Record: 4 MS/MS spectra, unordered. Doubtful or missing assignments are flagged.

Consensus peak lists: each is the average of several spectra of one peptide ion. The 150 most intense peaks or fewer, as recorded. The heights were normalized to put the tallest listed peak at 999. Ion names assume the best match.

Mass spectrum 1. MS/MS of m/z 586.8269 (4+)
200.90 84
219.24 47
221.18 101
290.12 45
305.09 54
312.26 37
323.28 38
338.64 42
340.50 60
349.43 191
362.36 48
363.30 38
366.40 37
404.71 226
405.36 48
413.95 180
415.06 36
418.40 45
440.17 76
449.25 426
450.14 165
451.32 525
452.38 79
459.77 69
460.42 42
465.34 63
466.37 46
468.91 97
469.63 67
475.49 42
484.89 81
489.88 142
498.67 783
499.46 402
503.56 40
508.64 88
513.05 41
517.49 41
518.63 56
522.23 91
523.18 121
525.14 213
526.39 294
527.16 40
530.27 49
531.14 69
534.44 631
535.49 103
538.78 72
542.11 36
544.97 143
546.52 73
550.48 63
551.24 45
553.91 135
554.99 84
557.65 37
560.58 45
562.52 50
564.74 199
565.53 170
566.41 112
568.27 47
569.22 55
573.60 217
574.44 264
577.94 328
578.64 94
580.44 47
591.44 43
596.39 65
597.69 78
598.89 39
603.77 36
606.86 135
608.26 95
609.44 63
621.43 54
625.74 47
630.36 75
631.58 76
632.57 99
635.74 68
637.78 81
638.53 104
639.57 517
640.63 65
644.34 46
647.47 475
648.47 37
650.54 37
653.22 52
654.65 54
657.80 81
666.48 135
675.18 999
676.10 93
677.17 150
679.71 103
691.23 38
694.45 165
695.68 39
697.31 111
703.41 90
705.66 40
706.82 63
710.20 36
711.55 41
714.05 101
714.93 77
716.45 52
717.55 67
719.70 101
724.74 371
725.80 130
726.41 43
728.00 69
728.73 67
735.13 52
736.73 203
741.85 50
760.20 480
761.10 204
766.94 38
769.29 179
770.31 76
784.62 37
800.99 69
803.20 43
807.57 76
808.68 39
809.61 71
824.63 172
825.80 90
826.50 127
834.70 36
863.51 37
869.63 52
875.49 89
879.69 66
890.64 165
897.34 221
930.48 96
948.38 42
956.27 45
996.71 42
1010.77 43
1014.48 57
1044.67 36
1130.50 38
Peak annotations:
362.36  b1
449.25  b2
450.14  b2 isotope
451.32  y1
452.38  y1 isotope
468.91  y5++
526.39  y6++
534.44  b8++
596.39  b3
638.53  b10-H2O++
639.57  y8++
647.47  b10++
675.18  y9++
694.45  y3
697.31  b4
724.74  y10++
760.20  y11++
769.29  b12++
807.57  y4
808.68  y4 isotope
824.63  y12++
826.50  b5
890.64  b14++
897.34  b6
Peptide matches: {"(+304.21)-GSFTEAVALIDEIENK(+304.21)": 0.99}
Modifications: an iTRAQ 8-plex tag on the N-terminus and an iTRAQ 8-plex tag on K16
Protein: Small ribosomal subunit protein mS79 (rPPR3b) (At3g13160, Q9LK57)

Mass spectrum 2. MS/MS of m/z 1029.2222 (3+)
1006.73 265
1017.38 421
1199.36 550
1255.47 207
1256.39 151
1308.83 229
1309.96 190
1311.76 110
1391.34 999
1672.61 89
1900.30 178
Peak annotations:
1672.61  b14
1900.30  b16
Peptide matches: {"(+304.21)-LGPGMMIAVDLVNGQVYENTEVK(+304.21)": 0.60}

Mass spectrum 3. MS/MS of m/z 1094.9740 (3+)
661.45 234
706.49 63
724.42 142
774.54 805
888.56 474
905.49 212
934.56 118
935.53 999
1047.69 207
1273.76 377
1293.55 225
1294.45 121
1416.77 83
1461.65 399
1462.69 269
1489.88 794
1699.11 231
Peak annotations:
661.45  b4
706.49  y4-NH3
774.54  b5
935.53  y6
1416.77  b22++
1461.65  y22++
Peptide matches: {"(+304.21)-GVSLLLPTDVVIADK(+304.21)FAPDANSK(+304.21)": 0.60}

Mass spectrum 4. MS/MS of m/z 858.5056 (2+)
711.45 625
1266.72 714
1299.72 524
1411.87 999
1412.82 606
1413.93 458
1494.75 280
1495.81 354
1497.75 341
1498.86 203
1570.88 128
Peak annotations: -
Peptide matches: {"(+304.21)-ILVDYLQ(+0.98)DK(+304.21)": 0.60}

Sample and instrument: Biological source: Arabidopsis thaliana. Fragmentation = CID. Low-resolution MS/MS; allow 0.5 m/z on fragment masses.